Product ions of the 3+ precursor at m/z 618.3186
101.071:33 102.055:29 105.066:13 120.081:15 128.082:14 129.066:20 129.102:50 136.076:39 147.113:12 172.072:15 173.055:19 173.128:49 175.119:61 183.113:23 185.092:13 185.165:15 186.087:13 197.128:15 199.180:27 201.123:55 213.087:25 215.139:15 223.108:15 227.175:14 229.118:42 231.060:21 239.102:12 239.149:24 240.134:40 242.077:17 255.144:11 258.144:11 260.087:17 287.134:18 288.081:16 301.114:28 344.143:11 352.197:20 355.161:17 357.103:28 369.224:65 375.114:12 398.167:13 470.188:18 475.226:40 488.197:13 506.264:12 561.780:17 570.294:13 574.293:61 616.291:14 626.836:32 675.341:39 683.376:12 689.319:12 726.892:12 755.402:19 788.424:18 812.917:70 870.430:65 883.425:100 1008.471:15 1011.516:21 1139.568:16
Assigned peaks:
| m/z | ion |
|---|---|
| 175.12 | y1 |
| 369.22 | y3 |
| 883.43 | y8 |
| 1011.52 | y9 |
| 506.26 | y9++ |
| 1139.57 | y10 |
| 570.29 | y10++ |
| 626.84 | y11++ |
| 683.38 | y12++ |
| 726.89 | y13++ |
| 755.40 | y14++ |
| 812.92 | y15++ |
| 870.43 | y16++ |
| 229.12 | b2 |
| 344.14 | b3 |
| 488.20 | b5 |
| 255.14 | y2-NH3 |
| 352.20 | y3-NH3 |
| 561.78 | y10-NH3++ |
| 470.19 | b5-H2O |
| 201.12 | a2 |
| 173.06 | internal DG |
| 185.09 | internal PS |
| 199.18 | internal LI-CO |
| 227.18 | internal LI |
| 231.06 | internal DD |
| 240.13 | internal GSL-H2O |
| 242.08 | internal DGS-H2O |
| 258.14 | internal GSL |
| 260.09 | internal DGS |
| 288.08 | internal DDG |
| 375.11 | internal DDGS |
| 101.07 | imm Q |
| 102.06 | imm E |
ID: IDDGSLIQKPSSNEPPR
Estimated probability: 0.99
Mods: none
Precursor error: +0.7 ppm
Matched intensity: 58%
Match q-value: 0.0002
Residues the ladder does not order: P10-E14

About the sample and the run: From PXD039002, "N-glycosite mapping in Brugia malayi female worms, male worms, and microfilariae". Sampled organism(s): Brugia malayi. Conditions of this sample: material: whole worms; time: adult male; treatment: PNGase F deglycosylation in 18O water; extract: total tryptic peptides (no enrichment). The proteins underwent trypsin digestion. Acquired on Q Exactive.